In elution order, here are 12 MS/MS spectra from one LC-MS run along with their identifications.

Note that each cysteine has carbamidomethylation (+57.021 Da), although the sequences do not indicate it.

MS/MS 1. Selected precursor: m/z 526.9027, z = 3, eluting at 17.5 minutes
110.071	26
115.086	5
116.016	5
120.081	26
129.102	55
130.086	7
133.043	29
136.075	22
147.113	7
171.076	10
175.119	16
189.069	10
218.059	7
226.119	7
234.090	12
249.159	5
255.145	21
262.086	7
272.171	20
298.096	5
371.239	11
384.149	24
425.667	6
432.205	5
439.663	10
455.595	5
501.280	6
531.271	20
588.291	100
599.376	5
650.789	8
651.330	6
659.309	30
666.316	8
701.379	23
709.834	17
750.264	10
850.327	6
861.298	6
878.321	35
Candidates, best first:
- CTCRDGQIGCVPR, very high, 99%
Calculated monoisotopic mass: 1577.6861 Da | Taxon: Homo sapiens
Peak assignments:
mz,ion
133.04,a1
175.12,y1
218.06,int(GC)
234.09,a2
255.15,y2-NH3
262.09,b2
272.17,y2
371.24,y3
439.66,b7++
531.27,y4
588.29,y5
659.31,y11++
701.38,y6
709.83,y12++
750.26,b6
850.33,a7
861.30,b7-NH3
878.32,b7

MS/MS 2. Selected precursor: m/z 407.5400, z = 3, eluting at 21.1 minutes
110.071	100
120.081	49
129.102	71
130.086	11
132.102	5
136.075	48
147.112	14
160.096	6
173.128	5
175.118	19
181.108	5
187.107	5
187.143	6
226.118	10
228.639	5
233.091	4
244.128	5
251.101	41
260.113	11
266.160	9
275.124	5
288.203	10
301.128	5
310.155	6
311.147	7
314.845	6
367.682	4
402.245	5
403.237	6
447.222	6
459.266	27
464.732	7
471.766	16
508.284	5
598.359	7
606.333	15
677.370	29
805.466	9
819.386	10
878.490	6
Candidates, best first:
- DYHKAFGNLR, high, 90%
Calculated monoisotopic mass: 1219.6098 Da | Taxon: Homo sapiens
Peak assignments:
mz,ion
110.07,immonium H
120.08,immonium F
136.08,immonium Y
175.12,y1
251.10,a2
266.16,int(HK)
288.20,y2
301.13,int(YH)
314.85,y8+++
402.25,y3
403.24,y7++
459.27,y4
471.77,y8++
606.33,y5
677.37,y6
805.47,y7

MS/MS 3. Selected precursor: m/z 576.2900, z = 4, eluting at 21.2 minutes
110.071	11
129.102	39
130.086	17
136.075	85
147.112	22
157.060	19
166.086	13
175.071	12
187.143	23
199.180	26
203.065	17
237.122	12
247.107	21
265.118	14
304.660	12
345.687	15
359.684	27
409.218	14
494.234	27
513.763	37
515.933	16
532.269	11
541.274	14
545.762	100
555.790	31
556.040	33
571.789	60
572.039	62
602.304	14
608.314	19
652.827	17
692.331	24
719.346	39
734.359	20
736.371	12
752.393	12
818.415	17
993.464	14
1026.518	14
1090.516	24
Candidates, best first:
- QPREPQVYTLPPSREEM[Oxidation]TK, high, 90%
Calculated monoisotopic mass: 2301.1423 Da
Peak assignments:
mz,ion
129.10,y1-H2O
130.09,y1-NH3
136.08,immonium Y
147.11,y1
237.12,int(YT-CO)
247.11,int(YT-H2O)
265.12,int(YT)
304.66,b5++
359.68,b6-H2O++
409.22,b7-H2O++
494.23,b4-NH3
513.76,y9-CH4SO++
541.27,b9-H2O++
545.76,y9++
571.79,p-H2O++++
572.04,p-NH3++++
602.30,y10++
608.31,b5
652.83,y11++
719.35,b18+++
734.36,y12++
736.37,b6
818.42,b7-NH3
993.46,y8
1026.52,y9-CH4SO
1090.52,y9

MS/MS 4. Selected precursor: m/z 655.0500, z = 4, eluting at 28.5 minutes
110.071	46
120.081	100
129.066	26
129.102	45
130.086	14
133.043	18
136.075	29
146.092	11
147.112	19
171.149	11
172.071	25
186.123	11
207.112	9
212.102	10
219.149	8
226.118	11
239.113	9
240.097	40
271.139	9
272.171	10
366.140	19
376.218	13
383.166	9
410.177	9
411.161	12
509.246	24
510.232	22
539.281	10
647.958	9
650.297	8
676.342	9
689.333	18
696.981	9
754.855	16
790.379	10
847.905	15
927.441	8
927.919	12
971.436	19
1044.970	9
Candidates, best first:
- QEGNVFSCSVMHEALHNHYTQK picked at isotope +1, high, 90%
Calculated monoisotopic mass: 2615.1645 Da | Taxon: Homo sapiens
Peak assignments:
mz,ion
110.07,immonium H
120.08,immonium F
129.10,y1-H2O
130.09,y1-NH3
133.04,immonium C(cam)
136.08,immonium Y
147.11,y1
172.07,int(GN)
226.12,y5+++
240.10,b2-H2O
271.14,int(GNV)
376.22,y3
411.16,b4-H2O
510.23,b5-H2O
539.28,y4
647.96,y16+++
650.30,p-H2O++++
676.34,y5
689.33,y11++
696.98,y17+++
754.86,y12++
790.38,y6
847.91,y14++
927.44,y7
927.92,y15++
971.44,y16++
1044.97,y17++

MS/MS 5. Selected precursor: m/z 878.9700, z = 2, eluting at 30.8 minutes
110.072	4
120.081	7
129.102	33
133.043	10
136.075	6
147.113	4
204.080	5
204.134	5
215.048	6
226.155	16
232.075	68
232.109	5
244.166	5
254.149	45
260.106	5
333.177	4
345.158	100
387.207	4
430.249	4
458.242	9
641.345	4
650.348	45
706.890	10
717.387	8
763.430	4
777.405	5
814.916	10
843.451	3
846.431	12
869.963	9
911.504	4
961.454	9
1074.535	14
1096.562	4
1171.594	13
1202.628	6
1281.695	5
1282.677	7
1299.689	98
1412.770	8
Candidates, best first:
- ACLLPKLDELRDEGK, very high, 99%
Calculated monoisotopic mass: 1755.9189 Da | Taxon: Homo sapiens
Peak assignments:
mz,ion
129.10,y1-H2O
133.04,immonium C(cam)
147.11,y1
204.08,a2
204.13,y2
226.16,int(PK)
232.08,b2
333.18,y3
345.16,b3
387.21,int(CLL)
430.25,a4
458.24,b4
641.35,y11-H2O++
650.35,y11++
706.89,y12++
717.39,y6
763.43,y13++
777.41,b13++
843.45,y14++
846.43,y7
869.96,p-H2O++
911.50,b8
961.45,y8
1074.54,y9
1202.63,y10
1299.69,y11
1412.77,y12

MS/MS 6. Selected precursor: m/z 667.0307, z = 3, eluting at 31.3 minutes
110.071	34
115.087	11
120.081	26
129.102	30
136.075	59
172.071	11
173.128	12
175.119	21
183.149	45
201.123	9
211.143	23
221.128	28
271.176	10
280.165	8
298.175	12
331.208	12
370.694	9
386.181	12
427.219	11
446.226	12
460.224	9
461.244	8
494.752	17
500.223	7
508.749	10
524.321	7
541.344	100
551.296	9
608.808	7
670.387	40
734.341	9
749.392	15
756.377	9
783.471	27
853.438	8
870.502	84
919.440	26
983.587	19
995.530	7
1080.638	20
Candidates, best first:
- TFHNKGAYPLSIEPIGVR, very high, 99%
Calculated monoisotopic mass: 1998.0687 Da | Taxon: Homo sapiens
Peak assignments:
mz,ion
110.07,immonium H
120.08,immonium F
136.08,immonium Y
173.13,int(LS-CO)
175.12,y1
183.15,int(PL-CO)
201.12,int(LS)
211.14,int(PL)
221.13,a2
271.18,y5++
280.17,int(PLS-H2O)
298.18,int(PLS)
331.21,y3
386.18,b3
427.22,int(SIEP)
460.22,b8++
500.22,b4
508.75,b9++
524.32,y5-NH3
541.34,y5
608.81,b11++
670.39,y6
756.38,b7
783.47,y7
870.50,y8
919.44,b8
983.59,y9
1080.64,y10

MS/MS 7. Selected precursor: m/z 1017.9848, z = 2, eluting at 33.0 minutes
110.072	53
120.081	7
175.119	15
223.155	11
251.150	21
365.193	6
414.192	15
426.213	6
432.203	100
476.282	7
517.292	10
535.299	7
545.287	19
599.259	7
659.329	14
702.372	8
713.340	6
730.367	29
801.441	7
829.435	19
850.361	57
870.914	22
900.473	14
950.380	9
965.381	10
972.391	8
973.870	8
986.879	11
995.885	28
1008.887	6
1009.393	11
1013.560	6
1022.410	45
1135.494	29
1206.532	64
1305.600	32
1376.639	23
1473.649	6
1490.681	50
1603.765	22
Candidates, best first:
- FFHLNAVALGDGGHYTCR, very high, 99%
Calculated monoisotopic mass: 2033.9530 Da | Taxon: Homo sapiens
Peak assignments:
mz,ion
110.07,immonium H
120.08,immonium F
175.12,y1
223.16,int(HL-CO)
251.15,int(HL)
365.19,int(HLN)
414.19,b3-H2O
432.20,b3
517.29,a4
545.29,b4
599.26,y4
659.33,b5
702.37,a6
713.34,b6-NH3
730.37,b6
801.44,a7
829.44,b7
850.36,y7
870.91,y16++
900.47,b8
965.38,y8
1013.56,b9
1022.41,y9
1135.49,y10
1206.53,y11
1305.60,y12
1376.64,y13
1473.65,y14-NH3
1490.68,y14
1603.77,y15

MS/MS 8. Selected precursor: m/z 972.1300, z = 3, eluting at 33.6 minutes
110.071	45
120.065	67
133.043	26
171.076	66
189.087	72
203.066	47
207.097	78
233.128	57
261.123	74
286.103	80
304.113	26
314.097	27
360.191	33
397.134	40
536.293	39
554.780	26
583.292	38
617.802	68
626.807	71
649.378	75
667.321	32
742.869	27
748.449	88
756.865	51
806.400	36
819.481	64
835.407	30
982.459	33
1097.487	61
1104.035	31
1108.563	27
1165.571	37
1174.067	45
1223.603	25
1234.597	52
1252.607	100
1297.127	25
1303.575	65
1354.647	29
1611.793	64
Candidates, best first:
- ERHIIVACEGSPYVPVHFDASVEDST, very high, 98%
Calculated monoisotopic mass: 2913.3603 Da | Taxon: Homo sapiens
Peak assignments:
mz,ion
110.07,immonium H
120.07,y1
133.04,immonium C(cam)
189.09,y2-H2O
203.07,int(DS)
207.10,y2
233.13,int(PY-CO)
261.12,int(PY)
304.11,y3-H2O
360.19,int(PYV)
536.29,b4
554.78,b9++
583.29,b10++
617.80,b11-H2O++
626.81,b11++
649.38,b5
667.32,int(PVHFDA)
748.45,b6
756.87,b13++
806.40,b14++
819.48,b7
1104.04,b19++
1108.56,b9
1165.57,b10
1174.07,b21-H2O++
1223.60,b22-H2O++
1234.60,b11-H2O
1252.61,b11
1297.13,b23++
1303.58,y12
1354.65,b24++
1611.79,b14

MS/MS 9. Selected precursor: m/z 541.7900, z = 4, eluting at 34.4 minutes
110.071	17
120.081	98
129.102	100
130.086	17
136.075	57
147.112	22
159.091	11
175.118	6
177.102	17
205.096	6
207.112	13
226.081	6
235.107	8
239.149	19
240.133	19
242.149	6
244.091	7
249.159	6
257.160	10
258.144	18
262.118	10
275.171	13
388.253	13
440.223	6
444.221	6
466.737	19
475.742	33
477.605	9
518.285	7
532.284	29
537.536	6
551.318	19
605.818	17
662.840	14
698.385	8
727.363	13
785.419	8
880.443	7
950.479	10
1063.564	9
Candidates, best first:
- QKGFGTDFKKLESFYIQK, high, 90%
Calculated monoisotopic mass: 2163.1364 Da | Taxon: Homo sapiens
Peak assignments:
mz,ion
120.08,b2-H2O++
129.10,y1-H2O
130.09,y1-NH3
136.08,immonium Y
147.11,y1
177.10,int(GF-CO)
205.10,int(GF)
207.11,int(SF-CO)
235.11,int(SF)
239.15,b2-H2O
240.13,b2-NH3
242.15,int(IQ)
257.16,b2
258.14,y2-NH3
262.12,int(GFG)
275.17,y2
388.25,y3
444.22,b4-NH3
477.61,y11+++
537.54,p-NH3++++
551.32,y4
698.39,y5
785.42,y6
880.44,b15-NH3++

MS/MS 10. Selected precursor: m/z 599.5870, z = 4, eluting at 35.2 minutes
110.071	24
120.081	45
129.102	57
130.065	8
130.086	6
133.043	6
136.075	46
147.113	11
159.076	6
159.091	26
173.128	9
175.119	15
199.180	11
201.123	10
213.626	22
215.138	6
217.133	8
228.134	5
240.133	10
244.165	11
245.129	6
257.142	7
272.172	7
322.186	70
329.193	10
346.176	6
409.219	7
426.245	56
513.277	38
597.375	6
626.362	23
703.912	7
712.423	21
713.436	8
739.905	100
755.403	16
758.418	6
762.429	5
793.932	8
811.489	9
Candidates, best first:
- KEVELIVQEKPFTVEISPGPR, high, 90%
Calculated monoisotopic mass: 2394.3159 Da | Taxon: Homo sapiens
Peak assignments:
mz,ion
120.08,immonium F
175.12,y1
213.63,y4++
240.13,b2-H2O
257.14,y5++
272.17,y2
329.19,y3
346.18,int(PFT)
409.22,y4-NH3
426.25,y4
513.28,y5
626.36,y6
712.42,b6
755.40,y7
762.43,b13-H2O++
811.49,b7

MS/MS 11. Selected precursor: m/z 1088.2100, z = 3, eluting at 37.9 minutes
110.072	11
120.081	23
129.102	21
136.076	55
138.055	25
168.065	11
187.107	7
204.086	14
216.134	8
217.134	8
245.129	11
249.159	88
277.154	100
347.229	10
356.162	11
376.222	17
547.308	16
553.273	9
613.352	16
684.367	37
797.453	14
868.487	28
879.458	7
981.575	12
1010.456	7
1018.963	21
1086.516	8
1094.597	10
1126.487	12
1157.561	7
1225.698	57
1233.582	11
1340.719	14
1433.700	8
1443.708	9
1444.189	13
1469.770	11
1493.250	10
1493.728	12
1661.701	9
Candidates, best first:
- IYVSDDGKAHFSISNSAEDPFIAIHAESKL picked at isotope +1, high, 90%
Calculated monoisotopic mass: 3260.5990 Da
Peak assignments:
mz,ion
110.07,immonium H
120.08,immonium F
136.08,immonium Y
187.11,int(VS)
216.13,int(SK)
217.13,int(PF-CO)
245.13,int(PF)
249.16,a2
277.15,b2
347.23,y3
376.22,b3
547.31,y5
613.35,y11++
684.37,y6
797.45,y7
868.49,y8
981.58,y9
1010.46,b19-NH3++
1018.96,b19++
1086.52,b10
1225.70,y11
1233.58,b11
1340.72,y12
1433.70,b13
1443.71,y27++
1469.77,y13
1493.25,y28++

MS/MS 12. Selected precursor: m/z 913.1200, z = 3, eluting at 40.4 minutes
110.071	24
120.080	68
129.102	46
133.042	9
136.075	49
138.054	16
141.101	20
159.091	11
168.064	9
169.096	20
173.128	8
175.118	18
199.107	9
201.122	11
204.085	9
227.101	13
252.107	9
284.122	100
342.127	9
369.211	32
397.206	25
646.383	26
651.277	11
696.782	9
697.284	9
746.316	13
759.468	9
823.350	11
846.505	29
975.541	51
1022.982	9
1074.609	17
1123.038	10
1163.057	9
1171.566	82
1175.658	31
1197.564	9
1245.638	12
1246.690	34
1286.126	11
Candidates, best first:
- HNKPDEGYYQCVATVESLGTIISR, high, 90%
Calculated monoisotopic mass: 2736.3177 Da | Taxon: Homo sapiens
Peak assignments:
mz,ion
110.07,immonium H
133.04,immonium C(cam)
136.08,immonium Y
175.12,y1
252.11,b2
342.13,int(PDE)
646.38,y6
696.78,b11++
697.28,b11++ M+1
746.32,b12++
759.47,y7
823.35,b14-H2O++
846.51,y8
975.54,y9
1074.61,y10
1175.66,y11
1246.69,y12

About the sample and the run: Organism(s): Homo sapiens. Experimental condition: material: urine; clinical group: healthy; extract: protein fraction (ultrafiltration retentate, digested); fraction: fraction 7-9; method: LC-MS/MS, Q Exactive. Fragmentation by HCD.